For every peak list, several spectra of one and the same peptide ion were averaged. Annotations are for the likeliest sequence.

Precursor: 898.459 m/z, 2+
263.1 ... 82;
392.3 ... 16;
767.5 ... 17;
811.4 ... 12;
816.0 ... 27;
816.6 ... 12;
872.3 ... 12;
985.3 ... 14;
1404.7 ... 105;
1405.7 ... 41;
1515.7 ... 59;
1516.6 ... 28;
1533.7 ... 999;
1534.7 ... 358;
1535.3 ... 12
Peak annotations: y2 = 263.1, y7 = 872.3, b7 = 811.4, b12 = 1404.7, b13 = 1533.7, b14²⁺ = 816.0, b13-H2O = 1515.7, b12+i = 1405.7, b13-H2O+i = 1516.6, b13+i = 1534.7
Rank 1: ELLQEVVIDHDLEPF (90%)
Modifications: none
Formula: C82H126N18O27
Matched intensity: 96%
Species: Schizosaccharomyces pombe
Residues whose order the peaks leave open: E1-V7, D9-L12

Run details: The specimen is from Schizosaccharomyces pombe. Peptides were fragmented with CID. Fragment m/z values are accurate only to about 0.5.